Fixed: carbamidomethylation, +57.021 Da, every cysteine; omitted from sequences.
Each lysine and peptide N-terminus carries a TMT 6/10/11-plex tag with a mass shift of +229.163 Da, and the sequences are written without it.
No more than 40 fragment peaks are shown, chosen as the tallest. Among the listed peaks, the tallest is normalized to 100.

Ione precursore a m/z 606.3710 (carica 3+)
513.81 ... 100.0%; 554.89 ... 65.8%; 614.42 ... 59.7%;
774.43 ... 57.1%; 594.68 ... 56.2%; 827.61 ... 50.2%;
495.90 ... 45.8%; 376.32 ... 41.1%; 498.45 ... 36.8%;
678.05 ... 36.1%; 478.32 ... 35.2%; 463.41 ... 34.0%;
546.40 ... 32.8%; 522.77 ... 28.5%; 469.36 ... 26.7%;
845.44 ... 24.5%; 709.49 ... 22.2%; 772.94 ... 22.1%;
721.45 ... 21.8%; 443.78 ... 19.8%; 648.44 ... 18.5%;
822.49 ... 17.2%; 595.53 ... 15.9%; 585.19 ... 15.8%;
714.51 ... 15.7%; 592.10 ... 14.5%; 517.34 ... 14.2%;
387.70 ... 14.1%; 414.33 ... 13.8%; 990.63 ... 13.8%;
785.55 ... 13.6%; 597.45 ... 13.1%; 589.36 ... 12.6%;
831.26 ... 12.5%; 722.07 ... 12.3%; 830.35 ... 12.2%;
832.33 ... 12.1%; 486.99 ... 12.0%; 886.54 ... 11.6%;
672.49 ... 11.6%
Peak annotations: 376.32 (y1 +K); 463.41 (y2 +S); 709.49 (y4 +VM[Oxidation]); 822.49 (y5 +L); 990.63 (y7 +PA); 495.90 (y7(2+)); 714.51 (b6); 827.61 (b7 +L); 498.45 (b9(2+) +PA); 554.89 (b10(2+) +L); 678.05 (b12(2+) +VM[Oxidation]); 721.45 (b13(2+) +S); 486.99 (y7-H2O(2+)); 414.33 (b2 or b7(2+))
Rank 1: ALAASALPALVM[Oxidation]SK
P(correct): 0.99
Also possible: none
Share of listed intensity explained: 39%; Bonds covered: 6 of 13; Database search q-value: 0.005; Protein: Large ribosomal subunit protein uL4 (RPL4, P36578); Observed mass: 1816.091 Da; Order taken from the database: A1-A6, P8-A9, V11-M12

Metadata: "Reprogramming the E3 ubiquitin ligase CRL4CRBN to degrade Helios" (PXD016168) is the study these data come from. Sample from Homo sapiens. Sample details: run type: fraction series; strain: Jurkat; material: cells; health: T-cell acute lymphoblastic leukemia cell line; time: 4 hours; tmt channels: vehicle (DMSO) x3, ALV1 1 µM, ALV2 1 µM; fraction: 16. Proteolysis was carried out with trypsin. MS2 spectra: CID, acquired on Orbitrap Fusion Lumos. Low-resolution MS/MS; allow 0.5 m/z on fragment masses.